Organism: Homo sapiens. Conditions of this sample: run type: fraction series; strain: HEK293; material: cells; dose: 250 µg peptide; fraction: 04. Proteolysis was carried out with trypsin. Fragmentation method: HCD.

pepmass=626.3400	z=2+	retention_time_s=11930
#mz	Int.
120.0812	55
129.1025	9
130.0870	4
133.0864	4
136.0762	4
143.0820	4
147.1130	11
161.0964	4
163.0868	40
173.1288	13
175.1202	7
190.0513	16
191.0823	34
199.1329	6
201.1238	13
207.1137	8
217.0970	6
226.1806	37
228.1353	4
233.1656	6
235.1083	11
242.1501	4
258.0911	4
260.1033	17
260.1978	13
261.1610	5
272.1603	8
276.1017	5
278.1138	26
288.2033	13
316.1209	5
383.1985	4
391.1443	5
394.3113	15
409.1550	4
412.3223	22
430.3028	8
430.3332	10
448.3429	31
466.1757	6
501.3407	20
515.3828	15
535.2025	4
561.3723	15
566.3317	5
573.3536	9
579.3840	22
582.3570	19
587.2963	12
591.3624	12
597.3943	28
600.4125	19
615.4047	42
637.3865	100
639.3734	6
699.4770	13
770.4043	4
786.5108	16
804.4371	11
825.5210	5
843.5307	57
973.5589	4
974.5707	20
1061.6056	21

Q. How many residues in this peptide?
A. It contains 12 residues.

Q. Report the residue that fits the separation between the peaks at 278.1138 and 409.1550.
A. Observed difference: 131.0412. Matching residue: methionine (M). Residue mass: 131.0405.

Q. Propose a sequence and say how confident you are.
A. (+43.01)-FSMGSVVAGLLK (99%)

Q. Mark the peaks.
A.
y9 843.5307
Imm-F 120.0812
a1 163.0868
b1 191.0823
b2 278.1138
y11 1061.6056
y10 974.5707
y5 501.3407
y6 600.4125
b2-H2O 260.1033
y8 786.5108
y2 260.1978
y7 699.4770
y1 147.1130
y1-H2O 129.1025
y4 430.3028
b4 466.1757
internal-SMG 276.1017
b3-H2O 391.1443
y9-H2O 825.5210
internal-AGL 242.1501
b3 409.1550
b5-H2O 535.2025
y1-NH3 130.0870
internal-VAG 228.1353
internal-SMG-H2O 258.0911

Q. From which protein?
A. Complex I assembly factor ACAD9, mitochondrial (ACAD9, Q9H845), residues 305 to 316.

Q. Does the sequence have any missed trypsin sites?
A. Missed cleavages: none.

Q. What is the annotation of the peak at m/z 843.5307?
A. The ion at m/z 843.5307 is y9, corresponding to the last 9 residues (GSVVAGLLK), charge 1+.

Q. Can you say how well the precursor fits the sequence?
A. That is an error of -3.1 ppm, since the calculated m/z is 626.3419.